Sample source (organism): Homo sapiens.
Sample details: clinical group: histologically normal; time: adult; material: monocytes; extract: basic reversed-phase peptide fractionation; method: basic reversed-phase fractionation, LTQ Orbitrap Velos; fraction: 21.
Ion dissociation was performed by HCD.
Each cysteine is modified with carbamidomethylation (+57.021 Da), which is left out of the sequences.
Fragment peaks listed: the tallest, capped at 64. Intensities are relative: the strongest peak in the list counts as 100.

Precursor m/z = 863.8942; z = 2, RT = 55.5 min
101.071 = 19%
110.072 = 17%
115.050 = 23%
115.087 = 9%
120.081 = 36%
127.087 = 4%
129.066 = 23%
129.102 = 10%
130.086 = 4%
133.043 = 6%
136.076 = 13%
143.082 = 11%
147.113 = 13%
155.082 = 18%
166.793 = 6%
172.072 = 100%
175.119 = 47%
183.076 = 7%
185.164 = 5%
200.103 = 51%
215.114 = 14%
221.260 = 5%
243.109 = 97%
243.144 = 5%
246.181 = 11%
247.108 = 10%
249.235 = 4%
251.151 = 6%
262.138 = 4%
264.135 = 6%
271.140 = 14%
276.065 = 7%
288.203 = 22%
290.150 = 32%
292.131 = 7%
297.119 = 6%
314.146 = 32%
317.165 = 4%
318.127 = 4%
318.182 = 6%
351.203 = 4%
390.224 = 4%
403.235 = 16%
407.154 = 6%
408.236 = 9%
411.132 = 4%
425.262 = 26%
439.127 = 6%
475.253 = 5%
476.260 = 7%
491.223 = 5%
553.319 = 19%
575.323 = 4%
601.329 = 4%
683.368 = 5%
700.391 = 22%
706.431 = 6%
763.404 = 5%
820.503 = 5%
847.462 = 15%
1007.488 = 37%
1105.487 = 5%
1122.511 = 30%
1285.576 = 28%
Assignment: [+43.0058]-AGAAQYDCFFQHLR 0.99
Theoretical neutral mass: 1725.7682 Da
Precursor error: +3.3 ppm
Matched intensity: 77%
Protein: CLIP-associating protein 2 (CLASP2, O75122)
Organism: Homo sapiens
Precursor neutral mass: 1725.774 Da
Ion assignments: 101.071: immonium Q; 110.072: immonium H; 115.050: b1; 115.087: AA-CO internal; 120.081: immonium F; 129.066: GA internal; 133.043: immonium C(cam); 136.076: immonium Y; 143.082: AA internal; 172.072: b2; 175.119: y1; 200.103: AQ internal; 215.114: a3; 243.109: b3; 251.151: HL internal; 264.135: QY-CO internal; 271.140: AAQ internal; 276.065: DC internal; 288.203: y2; 292.131: QY internal; 314.146: b4; 407.154: QYD internal; 408.236: y3-NH3; 425.262: y3; 439.127: YDC internal; 553.319: y4; 683.368: y5-NH3; 700.391: y5; 847.462: y6; 1007.488: y7; 1105.487: y8-NH3; 1122.511: y8; 1285.576: y9